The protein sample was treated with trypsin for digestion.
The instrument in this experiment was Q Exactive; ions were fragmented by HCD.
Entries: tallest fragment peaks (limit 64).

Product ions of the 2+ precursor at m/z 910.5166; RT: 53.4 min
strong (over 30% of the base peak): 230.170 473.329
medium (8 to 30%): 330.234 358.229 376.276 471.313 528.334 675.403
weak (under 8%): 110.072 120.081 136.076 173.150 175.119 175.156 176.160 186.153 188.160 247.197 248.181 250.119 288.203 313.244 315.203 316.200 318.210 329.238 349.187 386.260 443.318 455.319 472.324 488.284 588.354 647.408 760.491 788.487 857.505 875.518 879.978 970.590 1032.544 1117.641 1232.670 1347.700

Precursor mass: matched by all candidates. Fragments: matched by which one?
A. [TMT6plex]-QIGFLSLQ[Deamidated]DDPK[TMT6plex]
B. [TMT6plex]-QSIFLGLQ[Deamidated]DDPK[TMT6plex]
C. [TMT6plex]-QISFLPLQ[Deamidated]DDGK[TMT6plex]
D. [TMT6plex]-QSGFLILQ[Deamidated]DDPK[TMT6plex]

A
Ion types: b and y; matched: 13 for A, 8 for B, 3 for C and 8 for D.

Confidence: 99%
Peak annotations:
* 120.08 = immonium F
* 230.17 = cleaved tag
* 330.23 = a1
* 358.23 = b1
* 376.28 = y1
* 443.32 = a2
* 455.32 = y2-H2O
* 471.31 = b2
* 473.33 = y2
* 528.33 = b3
* 588.35 = y3
* 647.41 = a4
* 675.40 = b4
* 760.49 = a5
* 788.49 = b5
* 857.51 = b6-H2O
* 875.52 = b6
* 970.59 = b7-H2O
* 1032.54 = y7
* 1117.64 = b8
* 1232.67 = b9
* 1347.70 = b10